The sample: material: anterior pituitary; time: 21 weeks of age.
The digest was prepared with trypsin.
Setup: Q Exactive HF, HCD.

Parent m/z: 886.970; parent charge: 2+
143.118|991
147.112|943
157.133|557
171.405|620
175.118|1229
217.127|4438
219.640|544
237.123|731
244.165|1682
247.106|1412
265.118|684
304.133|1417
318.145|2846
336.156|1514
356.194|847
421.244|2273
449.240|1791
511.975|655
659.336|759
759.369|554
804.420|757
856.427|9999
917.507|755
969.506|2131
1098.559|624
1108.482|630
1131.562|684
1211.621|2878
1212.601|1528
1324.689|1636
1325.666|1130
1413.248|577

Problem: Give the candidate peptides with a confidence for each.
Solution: YTAILNQIPSHSSSVR
Match confidence: almost certain, 99%
Other candidates: -

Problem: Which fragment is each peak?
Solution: 175.12 (y(1) +R), 759.37 (y(7)), 856.43 (y(8) +P), 969.51 (y(9) +I), 1211.62 (y(11) +NQ), 1324.69 (y(12) +L), 265.12 (b(2) +YT), 336.16 (b(3) +A), 449.24 (b(4) +I), 804.42 (b(7) +LNQ), 917.51 (b(8) +I), 1325.67 (b(12)), 247.11 (b(2)-H2O), 318.15 (b(3)-H2O), 659.34 (b(6)-NH3), 237.12 (a(2)), 421.24 (a(4)), 356.19 (internal-LNQ)